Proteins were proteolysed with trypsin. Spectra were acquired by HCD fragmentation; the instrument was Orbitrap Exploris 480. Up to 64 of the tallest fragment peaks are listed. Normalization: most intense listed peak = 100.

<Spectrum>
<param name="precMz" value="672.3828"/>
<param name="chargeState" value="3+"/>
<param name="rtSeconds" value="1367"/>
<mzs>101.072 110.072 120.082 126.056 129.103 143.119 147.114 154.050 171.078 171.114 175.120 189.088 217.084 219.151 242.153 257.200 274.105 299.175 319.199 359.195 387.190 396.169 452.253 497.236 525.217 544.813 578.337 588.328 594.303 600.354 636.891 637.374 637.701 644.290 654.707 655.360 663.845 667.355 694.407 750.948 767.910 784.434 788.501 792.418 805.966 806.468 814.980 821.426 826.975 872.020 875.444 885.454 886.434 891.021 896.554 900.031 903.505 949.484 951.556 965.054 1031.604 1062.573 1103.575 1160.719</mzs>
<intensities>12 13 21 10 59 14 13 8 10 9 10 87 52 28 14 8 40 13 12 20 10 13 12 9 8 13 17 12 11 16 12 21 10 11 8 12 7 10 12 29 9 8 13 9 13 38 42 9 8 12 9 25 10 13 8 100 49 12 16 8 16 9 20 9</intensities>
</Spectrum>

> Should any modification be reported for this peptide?
No modifications to list.

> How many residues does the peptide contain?
Residues: 18.

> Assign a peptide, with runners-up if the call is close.
SEGLQLDLKKPLDKMTAK
How sure: very high, 99%

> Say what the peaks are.
ion	m/z
imm(Q)	101.072
y(1)-H2O	129.103
GL-CO internal	143.119
y(1)	147.114
GL internal	171.114
a(2)	189.088
b(2)	217.084
LQ internal	242.153
KK internal	257.200
b(3)	274.105
GLQ internal	299.175
y(3)	319.199
a(4)	359.195
b(4)	387.190
y(8)++	452.253
b(5)-H2O	497.236
y(5)	578.337
y(16)+++	600.354
y(11)++	636.891
y(12)++	694.407
y(13)++	750.948
y(14)-H2O++	805.966
y(14)-NH3++	806.468
y(14)++	814.980
y(16)-H2O++	891.021
y(16)++	900.031
y(8)	903.505
y(9)	1031.604